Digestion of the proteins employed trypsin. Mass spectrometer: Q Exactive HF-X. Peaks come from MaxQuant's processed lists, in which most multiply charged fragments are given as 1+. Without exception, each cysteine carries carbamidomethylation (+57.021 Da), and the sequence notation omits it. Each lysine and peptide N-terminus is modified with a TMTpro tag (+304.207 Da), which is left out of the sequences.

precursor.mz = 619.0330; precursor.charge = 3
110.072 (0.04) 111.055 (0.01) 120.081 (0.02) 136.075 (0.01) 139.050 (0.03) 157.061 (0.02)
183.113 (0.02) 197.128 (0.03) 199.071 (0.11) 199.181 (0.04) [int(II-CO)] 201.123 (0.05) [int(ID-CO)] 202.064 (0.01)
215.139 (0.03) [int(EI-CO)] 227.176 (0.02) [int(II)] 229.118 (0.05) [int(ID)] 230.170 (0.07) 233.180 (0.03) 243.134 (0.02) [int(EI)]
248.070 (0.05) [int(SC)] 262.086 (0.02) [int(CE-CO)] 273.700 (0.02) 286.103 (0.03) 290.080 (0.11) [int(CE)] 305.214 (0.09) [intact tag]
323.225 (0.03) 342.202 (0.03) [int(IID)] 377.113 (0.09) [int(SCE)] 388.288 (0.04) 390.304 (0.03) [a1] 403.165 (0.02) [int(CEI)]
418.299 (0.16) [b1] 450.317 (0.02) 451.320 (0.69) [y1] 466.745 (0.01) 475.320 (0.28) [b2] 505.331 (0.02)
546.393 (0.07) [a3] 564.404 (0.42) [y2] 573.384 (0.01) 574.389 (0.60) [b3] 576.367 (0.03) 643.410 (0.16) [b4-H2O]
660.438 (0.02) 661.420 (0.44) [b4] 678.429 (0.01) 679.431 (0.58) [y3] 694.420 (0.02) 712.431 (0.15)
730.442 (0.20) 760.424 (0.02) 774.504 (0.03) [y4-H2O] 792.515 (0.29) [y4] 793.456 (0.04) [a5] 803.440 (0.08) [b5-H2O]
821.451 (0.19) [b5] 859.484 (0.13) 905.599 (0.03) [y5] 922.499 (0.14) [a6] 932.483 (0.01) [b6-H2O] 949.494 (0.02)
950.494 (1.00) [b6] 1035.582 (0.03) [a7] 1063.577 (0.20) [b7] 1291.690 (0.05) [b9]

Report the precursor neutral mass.
The expression (m/z − 1.00728) × 3 evaluates to 1854.077 Da.

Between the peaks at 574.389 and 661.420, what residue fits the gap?
The separation is 87.031, consistent with serine (S) at residue mass 87.032.

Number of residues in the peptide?
Residues: 11.

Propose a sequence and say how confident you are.
LGVSCEIIDLK
Estimated confidence: 99%
Next best: none close

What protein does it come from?
2-oxoisovalerate dehydrogenase subunit beta, mitochondrial (BCKDHB, A0A9F2R960), residues 274 to 284.

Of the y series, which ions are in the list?
y1, y2, y3, y4 and y5.

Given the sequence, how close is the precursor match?
Theory gives m/z 619.0333; the error is then -0.5 ppm.

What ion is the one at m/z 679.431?
The peak at m/z 679.431 comes from y3, that is, the last 3 residues (DLK), charge 1+.